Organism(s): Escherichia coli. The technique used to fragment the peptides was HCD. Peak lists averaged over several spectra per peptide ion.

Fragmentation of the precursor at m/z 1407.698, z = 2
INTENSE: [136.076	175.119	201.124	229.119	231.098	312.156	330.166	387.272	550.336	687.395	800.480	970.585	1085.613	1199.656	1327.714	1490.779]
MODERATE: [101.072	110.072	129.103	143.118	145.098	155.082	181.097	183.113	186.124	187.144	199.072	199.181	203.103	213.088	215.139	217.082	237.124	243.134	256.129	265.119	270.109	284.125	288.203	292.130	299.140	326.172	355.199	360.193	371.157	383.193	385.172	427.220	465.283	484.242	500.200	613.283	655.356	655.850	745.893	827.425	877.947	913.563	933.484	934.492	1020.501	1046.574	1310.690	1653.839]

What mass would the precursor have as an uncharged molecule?
(m/z − 1.00728) × 2 = 2813.381 Da.

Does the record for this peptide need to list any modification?
Yes. The peptide carries the following: carbamidomethylation on C1.

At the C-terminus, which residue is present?
R (arginine).

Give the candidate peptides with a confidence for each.
C(cam)RIDTATELTYYQNDGILHYVIR 0.99

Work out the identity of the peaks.
175.119 is y1 +R | 288.203 is y2 +I | 387.272 is y3 +V | 550.336 is y4 +Y | 687.395 is y5 +H | 800.480 is y6 +L | 913.563 is y7 +I | 970.585 is y8 +G | 1085.613 is y9 +D | 1199.656 is y10 +N | 1327.714 is y11 +Q | 1490.779 is y12 +Y | 745.893 is y12 2+ | 1653.839 is y13 +Y | 827.425 is y13 2+ | 877.947 is y14 2+ +T | 934.492 is y15 2+ +L | 1310.690 is y11-NH3 | 655.356 is y11-H2O 2+ | 655.850 is y11-NH3 2+ | 187.144 is internal LT-CO | 199.072 is internal DT-H2O | 201.124 is internal ID-CO | 203.103 is internal TE-CO | 213.088 is internal TE-H2O | 215.139 is internal LT | 217.082 is internal DT | 229.119 is internal ID | 231.098 is internal TE | 237.124 is internal TY-CO | 243.134 is internal EL | 265.119 is internal TY | 292.130 is internal YQ | 312.156 is internal IDT-H2O | 330.166 is internal IDT | 101.072 is immonium Q | 110.072 is immonium H | 136.076 is immonium Y

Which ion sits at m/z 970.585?
The peak at m/z 970.585 is assigned to y8, which represents the last 8 residues (GILHYVIR), charge 1+.

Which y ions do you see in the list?
y1, y2, y3, y4, y5, y6, y7, y8, y9, y10, y11, y12, y13, y14 and y15.

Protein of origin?
Aconitate hydratase A (acnA, P25516), residues 865 to 887.